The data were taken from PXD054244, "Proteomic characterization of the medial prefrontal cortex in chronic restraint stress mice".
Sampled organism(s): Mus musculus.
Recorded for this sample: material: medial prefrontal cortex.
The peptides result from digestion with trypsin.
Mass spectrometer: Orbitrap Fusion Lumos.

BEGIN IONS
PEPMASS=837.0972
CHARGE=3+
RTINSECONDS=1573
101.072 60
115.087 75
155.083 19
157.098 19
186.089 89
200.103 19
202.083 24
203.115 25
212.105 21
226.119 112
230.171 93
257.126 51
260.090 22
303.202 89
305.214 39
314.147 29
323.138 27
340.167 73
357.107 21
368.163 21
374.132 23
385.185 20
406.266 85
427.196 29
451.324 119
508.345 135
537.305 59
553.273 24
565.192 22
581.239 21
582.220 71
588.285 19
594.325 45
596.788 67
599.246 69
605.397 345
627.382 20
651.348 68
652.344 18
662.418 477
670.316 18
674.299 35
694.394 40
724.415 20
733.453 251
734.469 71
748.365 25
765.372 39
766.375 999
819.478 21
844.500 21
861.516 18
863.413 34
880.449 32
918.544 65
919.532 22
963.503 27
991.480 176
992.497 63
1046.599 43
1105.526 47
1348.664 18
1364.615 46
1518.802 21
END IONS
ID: [TMTpro]-TMGGDPQNSGDVGAGQAGPGK[TMTpro] 99%
Molecular formula: C91[13C]14H171N27[15N]4O37S
Precursor mass error: +6.9 ppm
Backbone bonds with an ion: 17 of 20
Protein: Capping protein inhibiting regulator of actin like (Cracdl, E9Q3M9)
Location: 846-866
Organism: Mus musculus
Precursor neutral mass: 2508.270 Da
Stretches of unproven order: S9-D11, G13-A14
Marked peaks: [(451.324, "y1"), (508.345, "y2"), (605.397, "y3"), (303.202, "y3++"), (662.418, "y4"), (733.453, "y5"), (861.516, "y6"), (918.544, "y7"), (1046.599, "y9"), (1518.802, "y14"), (406.266, "b1"), (537.305, "b2"), (594.325, "b3"), (651.348, "b4"), (766.375, "b5"), (863.413, "b6"), (991.480, "b7"), (1105.526, "b8"), (1364.615, "b11"), (844.500, "y6-NH3"), (748.365, "b5-H2O"), (155.083, "int GP"), (157.098, "int VG"), (186.089, "int GQ"), (200.103, "int QA"), (202.083, "int NS"), (212.105, "int GPG"), (226.119, "int PQ"), (257.126, "int AGQ"), (260.090, "int SGD"), (314.147, "int GAGQ"), (374.132, "int NSGD"), (427.196, "int PQNS"), (599.246, "int PQNSGD"), (101.072, "immonium Q"), (305.214, "cleaved tag")]